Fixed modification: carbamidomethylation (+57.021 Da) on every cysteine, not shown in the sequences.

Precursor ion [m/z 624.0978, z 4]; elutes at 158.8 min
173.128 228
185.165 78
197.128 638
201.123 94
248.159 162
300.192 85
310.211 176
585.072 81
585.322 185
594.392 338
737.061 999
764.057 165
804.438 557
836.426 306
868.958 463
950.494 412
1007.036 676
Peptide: GVKPVLYEGLTRGEKDFSAVVTK
Confidence: 90%
Mods: none
Formula: C113H185N29O34
Mass error: -0.7 ppm
Share of listed intensity explained: 90%
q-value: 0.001
Protein: Branched-chain amino acid ABC transporter, periplasmic amino acid-binding protein (BraC-like) (PP_4867, Q88DF8)
Protein positions: 193-215
Observed mass: 2492.362 Da
Residues the ladder does not order: G1-V2, P4-V5, G9-V21, T22-K23
What each peak is: 248.159 -> y2, 804.438 -> y15²⁺, 868.958 -> y16²⁺, 950.494 -> y17²⁺, 1007.036 -> y18²⁺, 737.061 -> y20³⁺, 585.072 -> y21⁴⁺, 594.392 -> b6, 173.128 -> internal-VT-CO, 197.128 -> internal-PV, 201.123 -> internal-VT, 300.192 -> internal-VVT, 310.211 -> internal-PVL, 585.322 -> y21⁴⁺ iso1

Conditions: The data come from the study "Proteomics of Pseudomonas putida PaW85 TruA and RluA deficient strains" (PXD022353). Sample from Pseudomonas putida KT2440. Recorded for this sample: strain: PaW85 (KT2440 isogenic); material: whole cells; genotype: wild type; medium: M9 glucose + casamino acids; time: mid-log phase. The digest was prepared with trypsin. The experiment used LTQ Orbitrap XL as its mass spectrometer.